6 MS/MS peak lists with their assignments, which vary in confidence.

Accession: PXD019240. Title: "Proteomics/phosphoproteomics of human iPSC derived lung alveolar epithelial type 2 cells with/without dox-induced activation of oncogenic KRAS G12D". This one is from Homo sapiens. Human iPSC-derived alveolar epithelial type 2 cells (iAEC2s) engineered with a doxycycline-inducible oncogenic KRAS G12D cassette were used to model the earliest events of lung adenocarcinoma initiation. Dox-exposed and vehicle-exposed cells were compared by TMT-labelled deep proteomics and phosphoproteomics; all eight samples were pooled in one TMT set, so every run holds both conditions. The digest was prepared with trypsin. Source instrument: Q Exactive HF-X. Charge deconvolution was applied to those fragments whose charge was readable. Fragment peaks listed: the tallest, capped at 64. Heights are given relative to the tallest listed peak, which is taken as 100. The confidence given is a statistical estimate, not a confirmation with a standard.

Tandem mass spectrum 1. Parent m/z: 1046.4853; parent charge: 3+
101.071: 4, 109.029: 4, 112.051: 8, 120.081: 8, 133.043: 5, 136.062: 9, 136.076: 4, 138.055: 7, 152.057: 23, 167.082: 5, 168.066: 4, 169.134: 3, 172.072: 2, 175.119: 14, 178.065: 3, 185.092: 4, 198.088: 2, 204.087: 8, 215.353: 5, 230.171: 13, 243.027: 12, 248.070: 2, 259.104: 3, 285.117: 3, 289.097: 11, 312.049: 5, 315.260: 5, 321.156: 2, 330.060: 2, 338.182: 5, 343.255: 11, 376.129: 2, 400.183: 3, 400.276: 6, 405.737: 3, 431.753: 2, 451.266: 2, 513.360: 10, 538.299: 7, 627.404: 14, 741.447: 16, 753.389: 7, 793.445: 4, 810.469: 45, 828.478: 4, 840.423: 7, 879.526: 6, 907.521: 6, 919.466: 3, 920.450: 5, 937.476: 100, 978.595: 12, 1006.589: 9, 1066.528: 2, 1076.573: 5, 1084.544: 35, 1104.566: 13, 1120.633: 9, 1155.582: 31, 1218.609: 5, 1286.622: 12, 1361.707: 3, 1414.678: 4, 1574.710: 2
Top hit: [TMT6plex]-IGLNNS[Phospho]PVNGNSSC[Carbamidomethyl]QMAFPSSQSLYR [high]
Molecular formula: C126[13C]4H207N37[15N]O46PS2
Precursor mass error: +1.0 ppm
Source protein: Forkhead box protein C1 (FOXC1, Q12948)
Location: 516-541
Labelled peaks: 101.071 [imm Q] | 120.081 [imm F] | 133.043 [imm C(cam)] | 136.076 [imm Y] | 167.082 [internal PS-H2O] | 172.072 [internal NG] | 175.119 [y1] | 185.092 [internal PS] | 230.171 [tag ion] | 248.070 [internal SC[Carbamidomethyl]] | 259.104 [internal GNS] | 289.097 [internal C[Carbamidomethyl]Q] | 315.260 [a1] | 321.156 [y2-NH3] | 338.182 [y2] | 343.255 [b1] | 376.129 [internal SC[Carbamidomethyl]Q] | 400.183 [internal PSSQ] | 400.276 [b2] | 451.266 [y3] | 513.360 [b3] | 538.299 [y4] | 627.404 [b4] | 741.447 [b5] | 753.389 [y6] | 810.469 [b6-H3PO4] | 840.423 [y7] | 907.521 [b7-H3PO4] | 919.466 [y8-H2O] | 920.450 [y8-NH3] | 937.476 [y8] | 1006.589 [b8-H3PO4] | 1066.528 [y9-H2O] | 1076.573 [a8] | 1084.544 [y9] | 1104.566 [b8] | 1120.633 [b9-H3PO4] | 1155.582 [y10] | 1218.609 [b9] | 1286.622 [y11] | 1414.678 [y12] | 1574.710 [y13]

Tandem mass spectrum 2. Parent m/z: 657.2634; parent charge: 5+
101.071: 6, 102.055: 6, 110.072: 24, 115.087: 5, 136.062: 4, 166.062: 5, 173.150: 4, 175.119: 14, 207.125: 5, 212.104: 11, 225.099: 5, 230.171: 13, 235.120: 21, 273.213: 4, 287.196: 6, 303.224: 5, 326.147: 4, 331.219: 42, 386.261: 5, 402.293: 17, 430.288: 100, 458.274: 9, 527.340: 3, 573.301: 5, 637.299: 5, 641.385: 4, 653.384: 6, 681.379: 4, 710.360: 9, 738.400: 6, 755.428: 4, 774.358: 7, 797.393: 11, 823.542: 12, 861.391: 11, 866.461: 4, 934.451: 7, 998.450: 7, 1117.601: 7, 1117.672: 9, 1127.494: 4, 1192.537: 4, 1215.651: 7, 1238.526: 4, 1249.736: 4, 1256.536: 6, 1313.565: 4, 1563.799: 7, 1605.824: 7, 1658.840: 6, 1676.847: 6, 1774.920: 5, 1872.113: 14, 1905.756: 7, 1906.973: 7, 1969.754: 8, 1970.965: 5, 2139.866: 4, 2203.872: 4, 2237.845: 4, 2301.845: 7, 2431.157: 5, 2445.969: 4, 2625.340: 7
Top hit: [TMT6plex]-TVPNGGQPHS[Phospho]EDDS[Phospho]SEEEHSHDSM[Oxidation]IR [low]; alternatively [TMT6plex]-TVPNGGQPHS[Phospho]EDDSS[Phospho]EEEHSHDSM[Oxidation]IR [very low]; alternatively [TMT6plex]-TVPNGGQPHSEDDS[Phospho]S[Phospho]EEEHSHDSM[Oxidation]IR [very low]
The peaks do not settle the modification site.
Source protein: REST corepressor 2 (RCOR2, Q8IZ40)
Location: 22-47
Labelled peaks, taking the likeliest candidate: 101.071 [imm Q] | 102.055 [imm E] | 110.072 [imm H] | 175.119 [y1] | 207.125 [internal PH-CO] | 212.104 [internal PN] | 225.099 [internal HS] | 230.171 [tag ion] | 235.120 [internal PH] | 303.224 [a1] | 326.147 [internal PNGG] | 331.219 [b1] | 402.293 [a2] | 430.288 [b2] | 458.274 [y4-CH4SO] | 527.340 [b3] | 573.301 [y5-CH4SO] | 637.299 [y5] | 641.385 [b4] | 681.379 [b5-NH3] | 710.360 [y6-CH4SO] | 738.400 [b6-NH3] | 755.428 [b6] | 774.358 [y6] | 797.393 [y7-CH4SO] | 861.391 [y7] | 866.461 [b7-NH3] | 934.451 [y8-CH4SO] | 998.450 [y8] | 1117.601 [b9] | 1127.494 [y9] | 1192.537 [y10-CH4SO] | 1238.526 [y10-H2O] | 1256.536 [y10] | 2301.845 [y19-H3PO4]

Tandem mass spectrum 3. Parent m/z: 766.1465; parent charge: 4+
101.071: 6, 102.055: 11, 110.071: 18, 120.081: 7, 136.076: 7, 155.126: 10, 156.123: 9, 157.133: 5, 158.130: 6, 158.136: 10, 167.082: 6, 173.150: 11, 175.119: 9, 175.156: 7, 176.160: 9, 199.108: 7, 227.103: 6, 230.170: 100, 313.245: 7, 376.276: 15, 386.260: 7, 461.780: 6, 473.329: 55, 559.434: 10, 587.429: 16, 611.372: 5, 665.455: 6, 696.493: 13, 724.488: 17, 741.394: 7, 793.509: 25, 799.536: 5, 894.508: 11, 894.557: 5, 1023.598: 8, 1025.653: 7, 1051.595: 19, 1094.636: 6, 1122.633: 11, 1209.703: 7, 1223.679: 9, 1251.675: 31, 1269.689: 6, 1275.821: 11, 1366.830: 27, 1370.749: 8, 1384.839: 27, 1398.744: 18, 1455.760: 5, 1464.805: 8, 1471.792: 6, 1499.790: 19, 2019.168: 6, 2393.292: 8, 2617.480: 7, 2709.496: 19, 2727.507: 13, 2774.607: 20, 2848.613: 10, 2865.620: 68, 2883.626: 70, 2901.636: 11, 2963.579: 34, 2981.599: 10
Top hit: [TMT6plex]-K[TMT6plex]HS[Phospho]EEAEFTPPLK[TMT6plex]C[Carbamidomethyl]S[Phospho]PK[TMT6plex] [high]
Molecular formula: C119[13C]16H219N27[15N]4O42P2S
Precursor mass error: +0.0 ppm
Source protein: DNA-directed RNA polymerase I subunit RPA43 (POLR1F, Q3B726)
Location: 314-330
Labelled peaks: 102.055 [imm E] | 110.071 [imm H] | 120.081 [imm F] | 230.170 [tag ion] | 376.276 [y1] | 461.780 [b4-H3PO4^2] | 473.329 [y2] | 559.434 [a1] | 587.429 [b1] | 665.455 [internal PPLK[TMT6plex]] | 696.493 [a2] | 724.488 [b2] | 793.509 [b3-H3PO4] | 1051.595 [b5-H3PO4] | 1122.633 [b6-H3PO4] | 1251.675 [b7-H3PO4] | 1366.830 [y8-H3PO4] | 1398.744 [b8-H3PO4] | 1464.805 [y8] | 1499.790 [b9-H3PO4]

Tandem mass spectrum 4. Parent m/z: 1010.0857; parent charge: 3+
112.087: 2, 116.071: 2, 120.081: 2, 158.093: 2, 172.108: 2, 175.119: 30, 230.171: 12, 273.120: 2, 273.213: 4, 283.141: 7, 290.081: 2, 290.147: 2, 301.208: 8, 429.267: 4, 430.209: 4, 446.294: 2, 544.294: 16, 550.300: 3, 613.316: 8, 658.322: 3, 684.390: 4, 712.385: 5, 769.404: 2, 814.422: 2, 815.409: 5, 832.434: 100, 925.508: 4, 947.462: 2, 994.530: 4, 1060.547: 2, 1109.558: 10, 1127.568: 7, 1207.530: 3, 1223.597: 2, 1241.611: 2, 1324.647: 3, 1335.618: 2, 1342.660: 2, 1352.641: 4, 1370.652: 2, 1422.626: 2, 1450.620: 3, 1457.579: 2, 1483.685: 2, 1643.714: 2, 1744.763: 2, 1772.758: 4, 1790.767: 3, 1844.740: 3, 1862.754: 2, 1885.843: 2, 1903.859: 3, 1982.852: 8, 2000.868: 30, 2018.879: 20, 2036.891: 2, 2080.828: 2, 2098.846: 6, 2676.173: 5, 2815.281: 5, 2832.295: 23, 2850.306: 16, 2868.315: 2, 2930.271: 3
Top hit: [TMT6plex]-AQDS[Phospho]VGRS[Phospho]DNEMC[Carbamidomethyl]ELDPGQFIDR [high]
Molecular formula: C114[13C]4H189N34[15N]O50P2S2
Precursor mass error: +0.3 ppm
Source protein: Prospero homeobox protein 1 (PROX1, Q92786)
Location: 288-310
Labelled peaks: 112.087 [imm R-NH3] | 120.081 [imm F] | 158.093 [y1-NH3] | 175.119 [y1] | 230.171 [tag ion] | 273.120 [y2-NH3] | 273.213 [a1] | 283.141 [internal PGQ] | 290.081 [internal C[Carbamidomethyl]E] | 290.147 [y2] | 301.208 [b1] | 429.267 [b2] | 430.209 [internal PGQF] | 544.294 [b3] | 550.300 [y4] | 613.316 [b4-H3PO4] | 658.322 [internal PGQFID] | 712.385 [b5-H3PO4] | 769.404 [b6-H3PO4] | 814.422 [y7-H2O] | 815.409 [y7-NH3] | 832.434 [y7] | 925.508 [b7-H3PO4] | 947.462 [y8] | 1060.547 [y9] | 1207.530 [b9-H3PO4] | 1450.620 [b11-H3PO4] | 2098.846 [b16-H3PO4]

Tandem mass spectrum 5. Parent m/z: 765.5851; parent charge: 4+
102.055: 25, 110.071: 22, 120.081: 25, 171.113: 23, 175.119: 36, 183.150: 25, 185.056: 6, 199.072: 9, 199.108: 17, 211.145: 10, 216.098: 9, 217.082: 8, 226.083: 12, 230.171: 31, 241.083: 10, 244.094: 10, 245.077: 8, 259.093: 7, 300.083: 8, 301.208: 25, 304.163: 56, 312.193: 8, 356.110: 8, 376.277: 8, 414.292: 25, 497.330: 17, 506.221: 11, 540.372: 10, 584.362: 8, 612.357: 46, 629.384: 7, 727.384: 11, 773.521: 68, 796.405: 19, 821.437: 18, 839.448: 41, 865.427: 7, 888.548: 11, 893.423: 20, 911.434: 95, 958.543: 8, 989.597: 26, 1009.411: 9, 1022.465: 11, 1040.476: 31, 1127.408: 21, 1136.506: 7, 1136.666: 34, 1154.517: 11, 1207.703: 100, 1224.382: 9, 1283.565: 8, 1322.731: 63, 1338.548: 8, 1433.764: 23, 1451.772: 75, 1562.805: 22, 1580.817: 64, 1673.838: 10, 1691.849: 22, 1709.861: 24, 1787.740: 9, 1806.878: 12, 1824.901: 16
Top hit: [TMT6plex]-ALT[Phospho]DDS[Phospho]DENEEEDAFTDQK[TMT6plex]IR [high]
Molecular formula: C115[13C]8H195N29[15N]2O55P2
Precursor mass error: +0.5 ppm
Source protein: InaD-like protein (PATJ, Q8NI35)
Location: 1207-1227
Labelled peaks: 102.055 [imm E] | 120.081 [imm F] | 175.119 [y1] | 199.072 [internal TD-H2O] | 216.098 [internal EN-CO] | 217.082 [internal TD] | 226.083 [internal EN-H2O] | 230.171 [tag ion] | 241.083 [internal EE-H2O] | 244.094 [internal EN] | 245.077 [internal DE] | 259.093 [internal EE] | 301.208 [b1] | 414.292 [b2] | 497.330 [b3-H3PO4] | 612.357 [b4-H3PO4] | 727.384 [b5-H3PO4] | 773.521 [y4] | 888.548 [y5] | 989.597 [y6] | 1009.411 [b7-H3PO4] | 1136.666 [y7] | 1207.703 [y8] | 1322.731 [y9] | 1433.764 [y10-H2O] | 1451.772 [y10] | 1562.805 [y11-H2O] | 1580.817 [y11] | 1691.849 [y12-H2O] | 1709.861 [y12] | 1806.878 [y13-NH3]

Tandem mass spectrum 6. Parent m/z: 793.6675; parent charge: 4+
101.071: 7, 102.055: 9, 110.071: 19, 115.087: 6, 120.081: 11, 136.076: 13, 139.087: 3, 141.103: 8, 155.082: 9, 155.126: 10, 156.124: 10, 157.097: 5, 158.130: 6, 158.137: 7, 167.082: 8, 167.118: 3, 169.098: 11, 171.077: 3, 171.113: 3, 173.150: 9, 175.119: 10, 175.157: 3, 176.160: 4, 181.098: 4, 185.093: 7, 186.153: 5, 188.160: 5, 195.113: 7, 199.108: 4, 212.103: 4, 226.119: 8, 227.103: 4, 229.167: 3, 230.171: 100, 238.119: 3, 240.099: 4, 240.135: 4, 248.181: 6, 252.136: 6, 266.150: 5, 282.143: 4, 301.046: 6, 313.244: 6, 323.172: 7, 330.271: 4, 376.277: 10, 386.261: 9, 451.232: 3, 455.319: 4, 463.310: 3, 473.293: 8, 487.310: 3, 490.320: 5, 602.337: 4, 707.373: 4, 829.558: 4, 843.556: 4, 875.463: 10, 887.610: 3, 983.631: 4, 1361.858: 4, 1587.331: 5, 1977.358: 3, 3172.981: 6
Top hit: [TMT6plex]-LK[TMT6plex]EPGPPLASSQGGS[Phospho]PAPSPAGC[Carbamidomethyl]GGK[TMT6plex] [low]; alternatively [TMT6plex]-LK[TMT6plex]EPGPPLASSQGGSPAPS[Phospho]PAGC[Carbamidomethyl]GGK[TMT6plex] [low]; alternatively [TMT6plex]-LK[TMT6plex]EPGPPLASS[Phospho]QGGSPAPSPAGC[Carbamidomethyl]GGK[TMT6plex] [very low]; alternatively [TMT6plex]-LK[TMT6plex]EPGPPLAS[Phospho]SQGGSPAPSPAGC[Carbamidomethyl]GGK[TMT6plex] [very low]
The peaks do not settle the modification site.
Source protein: Male-specific lethal 1 homolog (MSL1, Q68DK7)
Location: 52-77
Labelled peaks, taking the likeliest candidate: 101.071 [imm Q] | 102.055 [imm E] | 230.171 [tag ion] | 376.277 [y1] | 473.293 [y3-NH3] | 490.320 [y3] | 707.373 [y5] | 829.558 [b3] | 875.463 [y7] | 983.631 [b5] | 1361.858 [b9]